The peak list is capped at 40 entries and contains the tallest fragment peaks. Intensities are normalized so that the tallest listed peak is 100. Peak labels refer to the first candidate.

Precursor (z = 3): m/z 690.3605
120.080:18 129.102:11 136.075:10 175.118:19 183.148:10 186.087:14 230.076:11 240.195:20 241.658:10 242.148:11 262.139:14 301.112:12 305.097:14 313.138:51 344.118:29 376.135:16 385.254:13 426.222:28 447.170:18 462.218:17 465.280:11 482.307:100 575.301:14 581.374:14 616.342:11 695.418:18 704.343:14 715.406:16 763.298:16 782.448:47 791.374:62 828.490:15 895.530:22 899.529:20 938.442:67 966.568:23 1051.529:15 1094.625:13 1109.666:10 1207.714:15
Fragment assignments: 175.118 [y1 +R] | 385.254 [y3 +PL] | 482.307 [y4 +P] | 241.658 [y4++] | 581.374 [y5 +V] | 695.418 [y6 +N] | 782.448 [y7 +S] | 895.530 [y8 +L] | 966.568 [y9 +A] | 1094.625 [y10 +Q] | 1207.714 [y11 +L] | 344.118 [b3 +(carb)-AND] | 763.298 [b7] | 465.280 [y4-NH3] | 186.087 [int. AN] | 230.076 [int. ND] | 242.148 [int. LQ] | 136.075 [imm Y]
Peptide matches:
1. (carb)-ANDYANAVLQALSNVPPLR, probability 99%
Chemical formula: C90H145N27O29
Mass error: -5.1 ppm
Matched intensity: 46%
Bond coverage: 12 of 18
Protein match: Ubiquitin carboxyl-terminal hydrolase 39 (USP39, Q53GS9)
Organism: Homo sapiens
Observed mass: 2068.060 Da
Residues the ladder does not order: A1-D3, Y4-A7, P17-L18

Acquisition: organism=Homo sapiens. Enzymatic digestion was performed using trypsin. Ions fragmented via HCD.